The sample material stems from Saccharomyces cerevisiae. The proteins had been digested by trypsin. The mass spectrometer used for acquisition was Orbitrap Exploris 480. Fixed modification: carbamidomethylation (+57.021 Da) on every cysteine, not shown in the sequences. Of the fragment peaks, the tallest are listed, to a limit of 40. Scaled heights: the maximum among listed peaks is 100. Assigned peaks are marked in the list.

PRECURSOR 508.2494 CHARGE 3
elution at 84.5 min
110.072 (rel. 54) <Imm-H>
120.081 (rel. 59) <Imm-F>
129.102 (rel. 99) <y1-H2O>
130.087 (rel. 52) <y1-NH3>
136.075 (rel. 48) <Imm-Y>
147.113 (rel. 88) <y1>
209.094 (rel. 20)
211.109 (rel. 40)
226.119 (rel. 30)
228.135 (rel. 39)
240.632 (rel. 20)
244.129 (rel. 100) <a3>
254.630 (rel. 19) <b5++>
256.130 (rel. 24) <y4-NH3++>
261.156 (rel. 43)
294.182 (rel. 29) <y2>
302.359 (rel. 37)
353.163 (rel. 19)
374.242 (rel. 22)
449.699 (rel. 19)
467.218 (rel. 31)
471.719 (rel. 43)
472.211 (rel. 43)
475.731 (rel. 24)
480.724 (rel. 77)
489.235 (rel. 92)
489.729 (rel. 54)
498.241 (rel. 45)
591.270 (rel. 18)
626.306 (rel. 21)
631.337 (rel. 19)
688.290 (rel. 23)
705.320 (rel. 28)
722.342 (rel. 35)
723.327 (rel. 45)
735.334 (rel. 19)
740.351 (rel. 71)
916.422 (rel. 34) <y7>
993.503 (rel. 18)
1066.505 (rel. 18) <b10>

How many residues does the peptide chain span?
It has 13 residues.

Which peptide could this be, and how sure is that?
PSSVHVSWDAYFK
Match probability: 99%

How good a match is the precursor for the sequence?
Calculated m/z 508.2490 implies an error of +0.7 ppm.